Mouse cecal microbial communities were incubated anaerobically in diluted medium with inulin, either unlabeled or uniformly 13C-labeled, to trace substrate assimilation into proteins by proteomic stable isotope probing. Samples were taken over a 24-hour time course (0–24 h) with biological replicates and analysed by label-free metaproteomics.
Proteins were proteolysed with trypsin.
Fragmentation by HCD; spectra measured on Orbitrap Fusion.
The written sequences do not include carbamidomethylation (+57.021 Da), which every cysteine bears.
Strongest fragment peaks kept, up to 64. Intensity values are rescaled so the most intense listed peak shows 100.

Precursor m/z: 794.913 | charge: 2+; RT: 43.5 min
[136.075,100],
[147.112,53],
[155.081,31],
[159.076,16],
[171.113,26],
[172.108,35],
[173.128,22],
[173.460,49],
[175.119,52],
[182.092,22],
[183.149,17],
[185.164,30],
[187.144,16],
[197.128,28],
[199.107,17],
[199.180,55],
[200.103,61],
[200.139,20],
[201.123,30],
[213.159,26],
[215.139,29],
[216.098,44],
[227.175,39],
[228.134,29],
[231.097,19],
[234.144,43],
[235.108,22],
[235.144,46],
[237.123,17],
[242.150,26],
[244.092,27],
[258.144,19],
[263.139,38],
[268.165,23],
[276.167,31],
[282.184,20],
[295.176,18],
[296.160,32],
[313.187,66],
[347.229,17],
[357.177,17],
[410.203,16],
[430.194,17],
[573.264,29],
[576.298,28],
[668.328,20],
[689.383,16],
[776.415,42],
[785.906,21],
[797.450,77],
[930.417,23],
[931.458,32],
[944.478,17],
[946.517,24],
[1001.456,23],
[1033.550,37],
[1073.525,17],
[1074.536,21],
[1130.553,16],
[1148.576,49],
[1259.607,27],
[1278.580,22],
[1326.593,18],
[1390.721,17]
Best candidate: QALQDSGLSINDISK
How sure: 0.99
Formula: C66H113N19O26
Calculated mass: 1587.8104 Da
Share of listed intensity explained: 33%
Cleavages seen: 11 of 14
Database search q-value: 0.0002
Observed mass: 1587.811 Da
Order taken from the database: Q1-A2, G7-L8, N11-D12
Peaks accounted for: 147.112 is y1, 234.144 is y2, 347.229 is y3, 576.298 is y5, 689.383 is y6, 776.415 is y7, 946.517 is y9, 1033.550 is y10, 1148.576 is y11, 200.103 is b2, 313.187 is b3, 1259.607 is y12-NH3, 182.092 is b2-H2O, 295.176 is b3-H2O, 296.160 is b3-NH3, 172.108 is a2, 785.906 is p-H2O²⁺, 258.144 is SGL internal, 357.177 is LQD internal, 430.194 is SIND internal